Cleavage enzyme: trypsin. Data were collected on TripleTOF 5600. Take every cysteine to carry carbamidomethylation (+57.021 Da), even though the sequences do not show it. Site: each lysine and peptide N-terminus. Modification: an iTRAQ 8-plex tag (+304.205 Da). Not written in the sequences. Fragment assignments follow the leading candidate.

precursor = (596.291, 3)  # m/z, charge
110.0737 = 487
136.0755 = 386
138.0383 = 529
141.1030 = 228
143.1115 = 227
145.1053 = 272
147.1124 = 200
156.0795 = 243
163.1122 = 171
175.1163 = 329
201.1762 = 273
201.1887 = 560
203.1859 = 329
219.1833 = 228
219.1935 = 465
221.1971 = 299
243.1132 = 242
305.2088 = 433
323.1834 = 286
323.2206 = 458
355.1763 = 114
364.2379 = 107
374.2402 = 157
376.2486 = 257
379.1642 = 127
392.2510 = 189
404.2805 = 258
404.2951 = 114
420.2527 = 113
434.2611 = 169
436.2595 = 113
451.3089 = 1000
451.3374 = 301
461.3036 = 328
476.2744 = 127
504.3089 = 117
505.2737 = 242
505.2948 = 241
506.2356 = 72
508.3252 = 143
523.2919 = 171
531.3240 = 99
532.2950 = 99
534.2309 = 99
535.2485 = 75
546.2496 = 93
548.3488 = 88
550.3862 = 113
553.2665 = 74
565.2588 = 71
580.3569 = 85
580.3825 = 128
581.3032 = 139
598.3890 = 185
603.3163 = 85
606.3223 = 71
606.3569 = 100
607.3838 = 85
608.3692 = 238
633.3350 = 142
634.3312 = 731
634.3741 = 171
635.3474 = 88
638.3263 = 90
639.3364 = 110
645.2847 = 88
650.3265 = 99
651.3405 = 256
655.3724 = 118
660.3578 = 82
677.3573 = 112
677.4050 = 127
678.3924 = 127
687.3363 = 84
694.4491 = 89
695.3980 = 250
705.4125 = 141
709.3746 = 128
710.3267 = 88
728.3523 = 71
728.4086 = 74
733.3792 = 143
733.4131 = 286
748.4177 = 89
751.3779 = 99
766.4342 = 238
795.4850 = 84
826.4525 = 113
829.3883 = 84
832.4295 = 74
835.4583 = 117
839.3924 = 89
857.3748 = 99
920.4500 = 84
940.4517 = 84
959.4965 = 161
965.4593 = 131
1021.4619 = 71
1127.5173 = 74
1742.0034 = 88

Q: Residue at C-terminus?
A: Histidine (H).

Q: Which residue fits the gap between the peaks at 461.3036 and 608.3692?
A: They sit 147.0656 apart, and that matches phenylalanine (F) (residue mass 147.0684).

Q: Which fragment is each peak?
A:
* 156.08 = y1 +H
* 243.11 = y2 +S
* 534.23 = y4 +YQ
* 404.28 = b1 +V
* 461.30 = b2 +G
* 608.37 = b3 +F
* 695.40 = b4 +S
* 766.43 = b5 +A
* 677.41 = b4-H2O
* 748.42 = b5-H2O
* 835.46 = b6-H2O
* 580.38 = a3
* 110.07 = Imm-H
* 136.08 = Imm-Y

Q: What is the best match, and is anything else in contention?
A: VGFSASSGQQYQSH - 99%

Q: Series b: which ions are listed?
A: b1, b2, b3, b4 and b5.